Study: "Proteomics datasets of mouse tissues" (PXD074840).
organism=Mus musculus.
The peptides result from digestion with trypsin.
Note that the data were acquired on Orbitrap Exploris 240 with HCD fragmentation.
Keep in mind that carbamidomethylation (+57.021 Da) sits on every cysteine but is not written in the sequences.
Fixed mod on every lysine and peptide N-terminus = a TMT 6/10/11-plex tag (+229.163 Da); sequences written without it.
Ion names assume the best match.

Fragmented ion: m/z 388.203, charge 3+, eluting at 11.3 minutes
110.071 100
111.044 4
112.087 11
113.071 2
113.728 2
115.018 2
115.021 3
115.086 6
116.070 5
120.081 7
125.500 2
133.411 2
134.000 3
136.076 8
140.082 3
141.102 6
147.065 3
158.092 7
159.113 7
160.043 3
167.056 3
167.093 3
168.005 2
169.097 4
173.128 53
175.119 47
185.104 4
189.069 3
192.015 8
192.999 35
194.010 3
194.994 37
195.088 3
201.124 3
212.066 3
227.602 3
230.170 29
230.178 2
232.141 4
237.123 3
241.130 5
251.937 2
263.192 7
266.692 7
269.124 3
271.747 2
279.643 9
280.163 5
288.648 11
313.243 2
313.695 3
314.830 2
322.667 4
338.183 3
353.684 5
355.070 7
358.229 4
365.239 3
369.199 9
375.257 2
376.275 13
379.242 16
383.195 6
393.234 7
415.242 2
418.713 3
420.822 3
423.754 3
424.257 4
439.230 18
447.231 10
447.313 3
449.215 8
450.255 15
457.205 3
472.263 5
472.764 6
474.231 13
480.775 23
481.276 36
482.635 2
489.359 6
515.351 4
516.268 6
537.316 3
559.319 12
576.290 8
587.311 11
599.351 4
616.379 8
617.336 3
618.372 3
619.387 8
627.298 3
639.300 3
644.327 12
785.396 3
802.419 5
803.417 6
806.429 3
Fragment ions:
m/z 175.119: y1 +R
m/z 338.183: y2 +Y
m/z 439.230: y3 +T
m/z 576.290: y4 +H
m/z 288.648: y4²⁺
m/z 393.234: b1 +Y
m/z 450.255: b2 +G
m/z 587.311: b3 +H
m/z 158.092: y1-NH3
m/z 279.643: y4-H2O²⁺
m/z 353.684: b4-H2O²⁺
m/z 365.239: a1
m/z 559.319: a3
m/z 110.071: immonium H
m/z 112.087: immonium R-NH3
m/z 136.076: immonium Y
m/z 230.170: tag ion
Match: YGHHTYR
How sure: 98%
Mods: only the fixed ones
Chemical formula: C50[13C]4H76N15[15N]O13
Calculated monoisotopic mass: 1161.5882 Da
Bonds covered: 6 of 6
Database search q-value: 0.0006
Precursor neutral mass: 1161.587 Da
Order taken from the database: none